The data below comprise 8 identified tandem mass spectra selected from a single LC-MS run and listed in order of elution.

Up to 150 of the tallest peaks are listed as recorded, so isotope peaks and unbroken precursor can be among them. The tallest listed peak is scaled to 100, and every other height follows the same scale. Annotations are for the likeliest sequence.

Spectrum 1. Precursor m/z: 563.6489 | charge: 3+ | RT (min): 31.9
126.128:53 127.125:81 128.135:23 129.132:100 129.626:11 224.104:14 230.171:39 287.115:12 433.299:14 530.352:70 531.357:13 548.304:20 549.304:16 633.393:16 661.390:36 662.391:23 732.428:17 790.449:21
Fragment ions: 126.128 reporter ion; 127.125 reporter ion; 128.135 reporter ion; 129.132 reporter ion; 230.171 tag ion; 433.299 y(2)+; 530.352 y(3)+; 531.357 y(3)+ iso1; 548.304 b(4)+; 633.393 a(5)+; 661.390 b(5)+; 662.391 b(5)+ iso1; 732.428 b(6)+
Leading candidate: (tmt)-GFGGLAGPSGEPGK(tmt)
Estimated probability: 90%
Modifications: a TMT 6/10/11-plex tag on the N-terminus and a TMT 6/10/11-plex tag on K14
Bonds covered: 5 of 13
Neutral mass: 1687.925 Da

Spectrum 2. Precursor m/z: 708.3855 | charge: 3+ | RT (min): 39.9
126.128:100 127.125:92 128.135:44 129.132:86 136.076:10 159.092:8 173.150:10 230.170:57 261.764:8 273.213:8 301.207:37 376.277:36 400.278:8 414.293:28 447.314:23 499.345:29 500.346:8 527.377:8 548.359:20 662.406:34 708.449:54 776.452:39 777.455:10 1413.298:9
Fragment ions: 126.128 reporter ion; 127.125 reporter ion; 128.135 reporter ion; 129.132 reporter ion; 136.076 imm. Y; 159.092 imm. W; 230.170 tag ion; 273.213 a(1)+; 301.207 b(1)+; 376.277 y(1)+; 400.278 b(2)+; 447.314 y(2)+; 499.345 b(3)+; 500.346 b(3)+ iso1; 548.359 y(3)+; 662.406 b(4)+; 776.452 b(5)+; 777.455 b(5)+ iso1
Leading candidate: (tmt)-AVVYNPTTQADWTAK(tmt)
Estimated probability: 99%
Modifications: a TMT 6/10/11-plex tag on the N-terminus and a TMT 6/10/11-plex tag on K15
Bonds covered: 8 of 14
Neutral mass: 2122.135 Da

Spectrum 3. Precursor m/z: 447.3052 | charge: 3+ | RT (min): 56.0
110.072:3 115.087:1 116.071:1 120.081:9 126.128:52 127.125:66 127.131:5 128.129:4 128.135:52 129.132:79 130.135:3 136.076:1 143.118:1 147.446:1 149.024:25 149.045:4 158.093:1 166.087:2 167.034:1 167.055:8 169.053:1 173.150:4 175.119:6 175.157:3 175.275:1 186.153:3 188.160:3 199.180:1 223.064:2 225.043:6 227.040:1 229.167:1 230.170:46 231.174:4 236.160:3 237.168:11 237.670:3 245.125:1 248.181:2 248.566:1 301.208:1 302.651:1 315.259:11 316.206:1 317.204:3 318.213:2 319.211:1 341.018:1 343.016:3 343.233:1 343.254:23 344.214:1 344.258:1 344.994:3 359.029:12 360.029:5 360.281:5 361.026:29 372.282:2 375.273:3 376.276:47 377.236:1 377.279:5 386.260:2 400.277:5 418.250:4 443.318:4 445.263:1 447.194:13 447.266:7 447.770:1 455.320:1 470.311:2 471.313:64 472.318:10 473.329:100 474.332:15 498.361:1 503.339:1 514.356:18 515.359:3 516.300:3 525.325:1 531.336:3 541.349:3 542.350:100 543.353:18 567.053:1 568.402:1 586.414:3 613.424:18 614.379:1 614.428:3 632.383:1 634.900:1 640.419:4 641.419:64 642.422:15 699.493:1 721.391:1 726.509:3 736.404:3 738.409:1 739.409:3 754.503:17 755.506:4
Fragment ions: 126.128 reporter ion; 127.125 reporter ion; 127.131 reporter ion; 128.129 reporter ion; 128.135 reporter ion; 129.132 reporter ion; 130.135 reporter ion; 230.170 tag ion; 231.174 tag ion iso1; 237.168 y(2)++; 237.670 y(2)++ iso1; 376.276 y(1)+; 377.279 y(1)+ iso1; 443.318 a(2)+; 455.320 y(2)-H2O+; 471.313 b(2)+; 472.318 b(2)+ iso1; 473.329 y(2)+; 474.332 y(2)+ iso1; 568.402 y(3)-H2O+; 586.414 y(3)+; 613.424 a(4)+; 614.428 a(4)+ iso1; 641.419 b(4)+; 642.422 b(4)+ iso1; 699.493 y(4)+; 726.509 a(5)+; 754.503 b(5)+; 755.506 b(5)+ iso1
Leading candidate: (tmt)-QLGILLPK(tmt)
Estimated probability: 95%
Other possibilities: (tmt)-LQGILLPK(tmt), 5%
Modifications: a TMT 6/10/11-plex tag on the N-terminus and a TMT 6/10/11-plex tag on K8
Bonds covered: 5 of 7
Neutral mass: 1338.894 Da

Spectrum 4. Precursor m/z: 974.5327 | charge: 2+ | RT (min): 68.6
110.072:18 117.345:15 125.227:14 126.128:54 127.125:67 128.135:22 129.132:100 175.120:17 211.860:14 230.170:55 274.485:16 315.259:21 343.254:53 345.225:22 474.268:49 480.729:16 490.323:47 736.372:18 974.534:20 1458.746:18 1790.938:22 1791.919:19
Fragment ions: 126.128 reporter ion; 127.125 reporter ion; 128.135 reporter ion; 129.132 reporter ion; 175.120 y(1)+; 230.170 tag ion; 315.259 a(1)+; 343.254 b(1)+; 345.225 y(3)+; 474.268 y(4)+; 490.323 b(2)+; 974.534 precursor++; 1458.746 y(14)+
Leading candidate: (tmt)-LFVGGLNVQTTDEGLR
Estimated probability: 90%
Modifications: a TMT 6/10/11-plex tag on the N-terminus
Bonds covered: 5 of 15
Neutral mass: 1947.051 Da

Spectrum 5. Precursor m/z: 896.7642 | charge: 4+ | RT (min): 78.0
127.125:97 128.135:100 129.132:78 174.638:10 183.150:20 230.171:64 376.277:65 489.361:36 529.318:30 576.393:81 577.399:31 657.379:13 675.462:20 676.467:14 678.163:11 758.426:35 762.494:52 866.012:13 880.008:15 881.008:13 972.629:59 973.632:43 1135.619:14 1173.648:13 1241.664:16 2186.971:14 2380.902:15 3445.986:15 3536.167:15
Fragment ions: 127.125 reporter ion; 128.135 reporter ion; 129.132 reporter ion; 230.171 tag ion; 376.277 y(1)+; 489.361 y(2)+; 529.318 b(3)+; 576.393 y(3)+; 577.399 y(3)+ iso1; 657.379 b(4)+; 675.462 y(4)+; 676.467 y(4)+ iso1; 758.426 b(5)+; 762.494 y(5)+; 880.008 b(12)++; 972.629 y(7)+; 973.632 y(7)+ iso1; 1135.619 b(17)++; 1241.664 b(19)-NH3++
Leading candidate: (tmt)-AVEQTLSTNVEK(tmt)PALDDQTLPLSVSLK(tmt)
Estimated probability: 90%
Modifications: a TMT 6/10/11-plex tag on the N-terminus, a TMT 6/10/11-plex tag on K12 and a TMT 6/10/11-plex tag on K27
Bonds covered: 11 of 26
Neutral mass: 3583.028 Da

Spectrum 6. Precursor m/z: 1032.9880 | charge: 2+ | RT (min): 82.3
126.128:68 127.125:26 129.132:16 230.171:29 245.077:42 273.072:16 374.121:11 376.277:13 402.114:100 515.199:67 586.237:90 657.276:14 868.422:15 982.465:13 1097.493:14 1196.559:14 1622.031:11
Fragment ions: 126.128 reporter ion; 127.125 reporter ion; 129.132 reporter ion; 230.171 tag ion; 245.077 a(2)+; 273.072 b(2)+; 374.121 a(3)+; 376.277 y(1)+; 402.114 b(3)+; 515.199 b(4)+; 586.237 b(5)+; 657.276 b(6)+; 868.422 y(6)+; 982.465 y(7)+; 1097.493 y(8)+; 1196.559 y(9)+
Leading candidate: (ac)-DDEIAALVVDNGSGMC(cam)K(tmt)
Estimated probability: 99%
Modifications: acetylation on the N-terminus, carbamidomethylation on C16 and a TMT 6/10/11-plex tag on K17
Bonds covered: 10 of 16
Neutral mass: 2063.961 Da

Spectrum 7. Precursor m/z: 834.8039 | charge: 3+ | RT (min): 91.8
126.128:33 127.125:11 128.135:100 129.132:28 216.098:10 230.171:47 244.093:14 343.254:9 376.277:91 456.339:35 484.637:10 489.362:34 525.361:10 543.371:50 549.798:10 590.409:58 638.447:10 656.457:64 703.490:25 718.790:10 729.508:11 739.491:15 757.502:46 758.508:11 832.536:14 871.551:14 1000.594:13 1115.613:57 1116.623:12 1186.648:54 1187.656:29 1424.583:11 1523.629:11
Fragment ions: 126.128 reporter ion; 127.125 reporter ion; 128.135 reporter ion; 129.132 reporter ion; 216.098 internal-TN; 230.171 tag ion; 244.093 internal-NE; 343.254 b(1)+; 376.277 y(1)+; 456.339 b(2)+; 489.362 y(2)+; 525.361 b(3)-H2O+; 543.371 b(3)+; 590.409 y(3)+; 638.447 b(4)-H2O+; 656.457 b(4)+; 703.490 y(4)+; 729.508 a(5)+; 739.491 b(5)-H2O+; 757.502 b(5)+; 758.508 b(5)+ iso1; 832.536 y(5)+; 871.551 b(6)+; 1000.594 b(7)+; 1115.613 b(8)+; 1116.623 b(8)+ iso1; 1186.648 b(9)+; 1187.656 b(9)+ iso1
Leading candidate: (tmt)-LLSLTNEDALAGNEELTIK(tmt)
Estimated probability: 99%
Modifications: a TMT 6/10/11-plex tag on the N-terminus and a TMT 6/10/11-plex tag on K19
Bonds covered: 14 of 18
Neutral mass: 2501.390 Da

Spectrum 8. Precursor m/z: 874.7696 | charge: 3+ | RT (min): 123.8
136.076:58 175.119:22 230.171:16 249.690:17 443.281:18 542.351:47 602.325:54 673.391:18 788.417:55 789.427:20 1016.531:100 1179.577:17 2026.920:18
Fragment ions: 136.076 imm. Y; 175.119 y(1)+; 230.171 tag ion; 443.281 b(2)+; 542.351 b(3)+; 602.325 y(5)+; 673.391 b(4)+; 788.417 b(5)+; 789.427 b(5)+ iso1; 1016.531 b(7)+
Leading candidate: (tmt)-VNVMDLDYELLEELDNIAER
Estimated probability: 90%
Modifications: a TMT 6/10/11-plex tag on the N-terminus
Bonds covered: 7 of 19
Neutral mass: 2621.287 Da

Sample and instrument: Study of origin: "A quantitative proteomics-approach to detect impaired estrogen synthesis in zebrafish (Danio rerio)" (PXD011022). Species of origin: Danio rerio. Conditions of this sample: material: testis; time: 21 days exposure. The protein sample was treated with trypsin for digestion. The instrument in this experiment was Q Exactive.